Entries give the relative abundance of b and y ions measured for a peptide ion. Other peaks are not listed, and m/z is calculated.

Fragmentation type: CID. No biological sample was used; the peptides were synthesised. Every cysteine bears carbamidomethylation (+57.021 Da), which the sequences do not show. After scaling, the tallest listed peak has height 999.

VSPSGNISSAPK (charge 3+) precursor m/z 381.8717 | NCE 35
{147.113, 21} "y1";
{158.105, 5} "y3(2+)";
{187.108, 475} "b2";
{201.621, 22} "y4(2+)";
{244.166, 36} "y2";
{245.137, 87} "y5(2+)";
{284.160, 75} "b3";
{301.679, 76} "y6(2+)";
{315.203, 185} "y3";
{358.701, 30} "y7(2+)";
{387.211, 9} "y8(2+)";
{402.235, 156} "y4";
{428.214, 48} "b5";
{430.727, 22} "y9(2+)";
{479.254, 999} "y10(2+)";
{489.267, 696} "y5";
{542.257, 490} "b6";
{602.351, 39} "y6";
{655.341, 42} "b7";
{716.394, 1} "y7";
{742.373, 1} "b8";
{860.447, 2} "y9"

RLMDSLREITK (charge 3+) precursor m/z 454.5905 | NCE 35
{147.113, 104} "y1";
{181.126, 1} "y3(2+)";
{201.120, 15} "b3(2+)";
{248.160, 54} "y2";
{270.192, 11} "b2";
{302.150, 3} "b5(2+)";
{361.245, 55} "y3";
{401.233, 33} "b3";
{423.756, 999} "y7(2+)";
{436.742, 93} "b7(2+)";
{481.269, 7} "y8(2+)";
{490.287, 24} "y4";
{501.263, 363} "b8(2+)";
{516.260, 702} "b4";
{557.805, 447} "b9(2+)";
{603.292, 57} "b5";
{603.332, 57} "y10(2+)";
{608.329, 795} "b10(2+)";
{646.388, 16} "y5";
{716.376, 7} "b6";
{846.504, 4} "y7";
{961.531, 6} "y8";
{1001.520, 1} "b8";
{1092.572, 2} "y9"

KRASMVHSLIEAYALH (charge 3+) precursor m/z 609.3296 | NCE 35
{222.140, 4} "b4(2+)";
{252.134, 5} "y4(2+)";
{269.161, 48} "y2";
{285.203, 15} "b2";
{337.194, 26} "b6(2+)";
{340.198, 39} "y3";
{352.174, 9} "y6(2+)";
{356.240, 34} "b3";
{405.724, 276} "b7(2+)";
{443.272, 11} "b4";
{449.240, 240} "b8(2+)";
{465.258, 4} "y8(2+)";
{503.261, 118} "y4";
{505.782, 361} "b9(2+)";
{508.774, 14} "y9(2+)";
{562.324, 464} "b10(2+)";
{574.298, 178} "y5";
{574.313, 178} "b5";
{577.304, 171} "y10(2+)";
{626.838, 161} "y11(2+)";
{626.845, 161} "b11(2+)";
{662.364, 140} "b12(2+)";
{673.381, 129} "b6";
{692.358, 7} "y12(2+)";
{703.341, 280} "y6";
{735.874, 30} "y13(2+)";
{743.895, 204} "b13(2+)";
{771.393, 88} "y14(2+)";
{779.414, 272} "b14(2+)";
{810.440, 46} "b7";
{816.425, 321} "y7";
{835.956, 999} "b15(2+)";
{849.443, 145} "y15(2+)";
{897.472, 14} "b8";
{929.509, 117} "y8";
{1010.556, 6} "b9";
{1016.541, 185} "y9";
{1123.641, 8} "b10";
{1153.600, 10} "y10";
{1252.668, 1} "y11";
{1252.683, 1} "b11";
{1323.720, 1} "b12";
{1557.821, 1} "b14"

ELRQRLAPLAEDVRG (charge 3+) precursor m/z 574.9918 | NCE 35
{166.108, 1} "y3(2+)";
{200.121, 1} "b3(2+)";
{232.140, 3} "y2";
{243.134, 1} "b2";
{264.150, 1} "b4(2+)";
{288.143, 1} "y5(2+)";
{331.209, 300} "y3";
{342.201, 6} "b5(2+)";
{380.203, 1} "y7(2+)";
{398.743, 2} "b6(2+)";
{399.235, 4} "b3";
{428.730, 9} "y8(2+)";
{434.262, 8} "b7(2+)";
{446.236, 6} "y4";
{464.248, 1} "y9(2+)";
{482.788, 2} "b8(2+)";
{520.790, 2} "y10(2+)";
{527.294, 4} "b4";
{539.330, 10} "b9(2+)";
{575.278, 1} "y5";
{598.841, 1} "y11(2+)";
{639.370, 20} "b11(2+)";
{646.315, 12} "y6";
{662.870, 7} "y12(2+)";
{683.395, 2} "b5";
{696.883, 999} "b12(2+)";
{746.418, 9} "b13(2+)";
{759.400, 6} "y7";
{796.479, 1} "b6";
{797.463, 1} "y14(2+)";
{824.468, 1} "b14(2+)";
{856.452, 18} "y8";
{867.516, 2} "b7";
{927.489, 3} "y9";
{964.569, 1} "b8";
{1040.573, 1} "y10";
{1148.690, 1} "b10"

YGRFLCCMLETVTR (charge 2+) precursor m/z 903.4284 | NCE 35
{276.167, 21} "y2";
{375.235, 49} "y3";
{377.193, 210} "b3";
{425.229, 38} "y7(2+)";
{476.283, 615} "y4";
{479.207, 51} "b7(2+)";
{505.244, 12} "y8(2+)";
{524.262, 63} "b4";
{544.727, 93} "b8(2+)";
{585.259, 54} "y9(2+)";
{601.269, 87} "b9(2+)";
{605.325, 170} "y5";
{637.346, 118} "b5";
{641.801, 21} "y10(2+)";
{665.791, 124} "b10(2+)";
{715.335, 60} "y11(2+)";
{716.315, 126} "b11(2+)";
{718.409, 191} "y6";
{793.386, 233} "y12(2+)";
{797.376, 116} "b6";
{816.373, 220} "b13(2+)";
{821.897, 179} "y13(2+)";
{849.450, 443} "y7";
{957.407, 101} "b7";
{1009.481, 390} "y8";
{1088.447, 285} "b8";
{1169.511, 615} "y9";
{1201.531, 277} "b9";
{1282.595, 458} "y10";
{1330.574, 999} "b10";
{1429.664, 531} "y11";
{1431.622, 144} "b11";
{1530.690, 145} "b12";
{1585.765, 4} "y12";
{1631.738, 262} "b13"

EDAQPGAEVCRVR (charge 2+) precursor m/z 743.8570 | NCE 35
{245.077, 4} "b2";
{274.187, 5} "y2";
{316.114, 4} "b3";
{409.719, 3} "y6(2+)";
{430.288, 5} "y3";
{444.173, 6} "b4";
{445.237, 5} "y7(2+)";
{473.748, 4} "y8(2+)";
{522.274, 112} "y9(2+)";
{541.225, 7} "b5";
{586.304, 13} "y10(2+)";
{590.319, 4} "y4";
{598.247, 13} "b6";
{607.267, 2} "b11(2+)";
{621.822, 999} "y11(2+)";
{656.801, 2} "b12(2+)";
{669.284, 7} "b7";
{679.336, 128} "y12(2+)";
{689.388, 32} "y5";
{798.326, 9} "b8";
{818.430, 3} "y6";
{889.467, 4} "y7";
{897.395, 2} "b9";
{946.489, 4} "y8";
{1043.542, 30} "y9";
{1057.426, 1} "b10";
{1171.600, 1} "y10";
{1213.527, 7} "b11";
{1242.637, 1} "y11";
{1312.595, 22} "b12";
{1357.664, 1} "y12"

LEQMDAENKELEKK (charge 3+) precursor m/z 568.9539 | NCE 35
{243.134, 155} "b2";
{259.171, 29} "y4(2+)";
{275.208, 65} "y2";
{371.193, 73} "b3";
{387.740, 5} "y6(2+)";
{404.250, 15} "y3";
{444.761, 47} "y7(2+)";
{502.233, 17} "b4";
{509.282, 28} "y8(2+)";
{517.334, 47} "y4";
{530.242, 33} "b9(2+)";
{544.801, 125} "y9(2+)";
{602.314, 88} "y10(2+)";
{617.260, 34} "b5";
{646.377, 12} "y5";
{651.306, 22} "b11(2+)";
{667.835, 248} "y11(2+)";
{688.297, 12} "b6";
{715.827, 35} "b12(2+)";
{731.864, 999} "y12(2+)";
{774.472, 2} "y6";
{779.875, 37} "b13(2+)";
{796.385, 227} "y13(2+)";
{817.340, 22} "b7";
{888.515, 2} "y7";
{1017.557, 7} "y8";
{1059.478, 5} "b9";
{1430.647, 2} "b12"

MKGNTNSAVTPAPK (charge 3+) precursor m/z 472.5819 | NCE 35
{147.113, 5} "y1";
{158.105, 1} "y3(2+)";
{159.086, 7} "b3(2+)";
{206.631, 37} "y4(2+)";
{216.107, 6} "b4(2+)";
{244.166, 38} "y2";
{257.155, 108} "y5(2+)";
{260.143, 43} "b2";
{266.631, 1} "b5(2+)";
{306.689, 123} "y6(2+)";
{315.203, 81} "y3";
{317.164, 2} "b3";
{323.652, 82} "b6(2+)";
{342.208, 59} "y7(2+)";
{367.169, 110} "b7(2+)";
{385.724, 201} "y8(2+)";
{402.687, 201} "b8(2+)";
{412.255, 319} "y4";
{431.207, 21} "b4";
{452.221, 203} "b9(2+)";
{502.745, 86} "b10(2+)";
{513.303, 750} "y5";
{532.255, 29} "b5";
{550.291, 11} "y11(2+)";
{551.271, 4} "b11(2+)";
{578.801, 47} "y12(2+)";
{586.790, 26} "b12(2+)";
{612.372, 999} "y6";
{635.316, 13} "b13(2+)";
{642.849, 57} "y13(2+)";
{646.298, 100} "b6";
{683.409, 201} "y7";
{733.330, 74} "b7";
{770.441, 108} "y8";
{804.367, 87} "b8";
{884.484, 1} "y9";
{903.435, 15} "b9";
{1004.483, 4} "b10";
{1156.596, 1} "y12"

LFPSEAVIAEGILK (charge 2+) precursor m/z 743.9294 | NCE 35
{260.197, 8} "y2";
{261.160, 15} "b2";
{358.213, 1} "b3";
{372.237, 1} "y7(2+)";
{373.281, 6} "y3";
{430.302, 27} "y4";
{445.245, 2} "b4";
{457.289, 1} "y9(2+)";
{521.811, 1} "y10(2+)";
{559.345, 34} "y5";
{565.327, 1} "y11(2+)";
{574.287, 10} "b5";
{613.853, 999} "y12(2+)";
{630.382, 55} "y6";
{645.324, 14} "b6";
{687.387, 15} "y13(2+)";
{743.466, 1} "y7";
{744.393, 1} "b7";
{842.535, 35} "y8";
{857.477, 26} "b8";
{913.572, 37} "y9";
{928.514, 19} "b9";
{1042.614, 17} "y10";
{1057.556, 16} "b10";
{1114.578, 6} "b11";
{1129.646, 12} "y11";
{1226.699, 124} "y12";
{1227.662, 70} "b12";
{1340.746, 8} "b13";
{1373.767, 1} "y13"